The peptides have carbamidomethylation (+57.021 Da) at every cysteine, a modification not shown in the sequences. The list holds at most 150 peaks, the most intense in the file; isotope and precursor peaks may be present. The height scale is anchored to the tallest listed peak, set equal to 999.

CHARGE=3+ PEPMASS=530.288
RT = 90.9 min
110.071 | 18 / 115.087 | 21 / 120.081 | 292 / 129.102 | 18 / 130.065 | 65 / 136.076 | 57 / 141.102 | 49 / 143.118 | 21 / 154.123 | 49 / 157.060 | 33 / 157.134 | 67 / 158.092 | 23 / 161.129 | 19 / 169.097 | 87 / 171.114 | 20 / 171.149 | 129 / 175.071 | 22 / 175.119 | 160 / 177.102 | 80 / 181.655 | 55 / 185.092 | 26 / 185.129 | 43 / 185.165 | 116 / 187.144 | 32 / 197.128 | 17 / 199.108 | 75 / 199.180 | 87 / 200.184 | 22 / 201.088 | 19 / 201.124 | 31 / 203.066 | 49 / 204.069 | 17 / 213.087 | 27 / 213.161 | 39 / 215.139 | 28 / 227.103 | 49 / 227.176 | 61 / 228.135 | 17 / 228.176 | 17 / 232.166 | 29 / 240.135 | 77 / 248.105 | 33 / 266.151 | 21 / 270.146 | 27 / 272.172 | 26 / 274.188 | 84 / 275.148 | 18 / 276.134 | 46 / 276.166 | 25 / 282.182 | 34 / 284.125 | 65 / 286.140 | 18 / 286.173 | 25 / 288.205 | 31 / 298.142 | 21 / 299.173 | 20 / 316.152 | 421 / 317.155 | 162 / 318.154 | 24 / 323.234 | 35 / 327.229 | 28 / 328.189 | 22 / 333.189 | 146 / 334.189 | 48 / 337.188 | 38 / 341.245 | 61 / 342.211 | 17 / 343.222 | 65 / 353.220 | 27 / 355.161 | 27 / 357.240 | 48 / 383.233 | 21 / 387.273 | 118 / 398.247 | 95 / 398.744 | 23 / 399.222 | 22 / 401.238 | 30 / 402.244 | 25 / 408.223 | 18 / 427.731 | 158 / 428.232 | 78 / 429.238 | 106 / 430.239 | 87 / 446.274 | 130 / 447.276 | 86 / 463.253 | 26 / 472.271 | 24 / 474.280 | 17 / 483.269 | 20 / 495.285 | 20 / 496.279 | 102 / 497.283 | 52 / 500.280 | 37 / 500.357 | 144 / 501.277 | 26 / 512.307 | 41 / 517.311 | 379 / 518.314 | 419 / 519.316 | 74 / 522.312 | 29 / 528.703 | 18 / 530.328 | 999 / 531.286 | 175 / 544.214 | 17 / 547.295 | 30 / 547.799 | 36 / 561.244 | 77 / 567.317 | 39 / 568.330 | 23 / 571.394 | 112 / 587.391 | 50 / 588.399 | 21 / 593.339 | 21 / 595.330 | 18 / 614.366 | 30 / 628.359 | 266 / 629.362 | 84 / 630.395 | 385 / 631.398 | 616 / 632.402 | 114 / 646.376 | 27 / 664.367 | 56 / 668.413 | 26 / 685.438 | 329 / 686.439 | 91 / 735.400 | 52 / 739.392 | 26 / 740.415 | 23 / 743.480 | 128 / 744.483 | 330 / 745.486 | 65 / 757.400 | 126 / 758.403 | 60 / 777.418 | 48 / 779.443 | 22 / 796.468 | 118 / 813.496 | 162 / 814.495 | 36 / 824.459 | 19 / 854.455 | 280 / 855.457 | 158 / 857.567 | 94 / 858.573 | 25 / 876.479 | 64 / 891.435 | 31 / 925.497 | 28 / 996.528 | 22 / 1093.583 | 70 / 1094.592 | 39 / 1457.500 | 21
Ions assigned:
y_1: 175.119
y_2: 288.205
y_3: 474.280
y_4++: 286.173
y_5: 628.359
y_6: 757.400
y_7: 854.455
y_7++: 427.731
y_8: 925.497
y_8++: 463.253
y_9: 996.528
y_10: 1093.583
y_10++: 547.295
b_2: 213.161
b_3: 328.189
b_5: 496.279
b_6: 593.339
b_7: 664.367
b_8: 735.400
y_1-NH3: 158.092
y_6-H2O: 739.392
a_2: 185.165
y_7++ isotope: 428.232
b_5 isotope: 497.283
y_10++ isotope: 547.799
y_5 isotope: 629.362
y_6 isotope: 758.403
y_7 isotope: 855.457
y_10 isotope: 1094.592
Putative IDs:
- LVDPAPAAPEGPWLR - 0.99
PTMs: none
Monoisotopic mass: 1587.8409 Da
Explained intensity: 18%
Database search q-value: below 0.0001
From protein: Long-chain-fatty-acid--AMP ligase FadD26 (fadD26, P9WQ43)
Position in protein: 431-445
Organism: Mycobacterium tuberculosis
Order taken from the database: L1-V2, P4-A5
Probably mixed in: SDLLIALGTR, 2+, precursor 529.81. Ions: b_2 203.066, y_2 276.166, b_3 316.152, y_3 333.189, b_4 429.238, y_4 446.274, y_5 517.311, y_6 630.395, y_7 743.480

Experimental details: The sample was obtained from Mycobacterium tuberculosis H37Rv. Cleaved with trypsin. Analysis was carried out on Orbitrap Eclipse.